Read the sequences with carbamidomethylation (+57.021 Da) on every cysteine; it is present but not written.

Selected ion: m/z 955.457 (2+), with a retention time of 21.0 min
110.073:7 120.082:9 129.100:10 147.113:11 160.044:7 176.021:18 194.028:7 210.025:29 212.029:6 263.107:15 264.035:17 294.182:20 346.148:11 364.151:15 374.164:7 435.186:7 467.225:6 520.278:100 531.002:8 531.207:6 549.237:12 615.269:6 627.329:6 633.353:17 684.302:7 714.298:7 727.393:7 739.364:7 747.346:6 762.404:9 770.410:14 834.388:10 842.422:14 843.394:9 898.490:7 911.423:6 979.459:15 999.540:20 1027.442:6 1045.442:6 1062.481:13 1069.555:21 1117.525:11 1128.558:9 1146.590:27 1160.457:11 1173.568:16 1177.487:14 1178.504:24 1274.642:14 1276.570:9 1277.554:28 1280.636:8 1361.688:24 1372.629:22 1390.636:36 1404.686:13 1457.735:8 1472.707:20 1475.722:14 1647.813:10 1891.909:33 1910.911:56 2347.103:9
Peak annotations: 147.113 -> y1 +K, 294.182 -> y2 +F, 520.278 -> y4 +PE, 633.353 -> y5 +L, 770.410 -> y6 +H, 898.490 -> y7 +Q, 999.540 -> y8 +T, 1146.590 -> y9 +F, 1274.642 -> y10 +Q, 1361.688 -> y11 +S, 1475.722 -> y12 +N, 1647.813 -> y14 +TA, 263.107 -> b2 +FD, 364.151 -> b3 +T, 435.186 -> b4 +A, 549.237 -> b5 +N, 1277.554 -> b11, 1390.636 -> b12 +L, 1457.735 -> y12-H2O, 1372.629 -> b12-H2O, 374.164 -> int. TANS, 110.073 -> imm(H), 120.082 -> imm(F)
Candidate: FDTANSQFTQHLPEFK
Match confidence: 0.99
Chemical formula: C87H124N22O27; Calculated mass: 1908.9006 Da; Matched intensity: 46%; Bond coverage: 13 of 15; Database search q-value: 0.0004; Order not fixed by the main ion series: F1-D2, P13-E14

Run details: The biological source of the sample is Bacillus thuringiensis. The study tested the toxicity of Bacillus thuringiensis crystal proteins (Cry5, Cry21, App6, Xpp55) against the root-knot nematodes Meloidogyne javanica and M. incognita, in vitro and in planta with wild Bt strains. A single proteomic run was acquired, probably to identify the crystal proteins of a Bt strain. The digestion used trypsin. Spectra were acquired on TripleTOF 6600.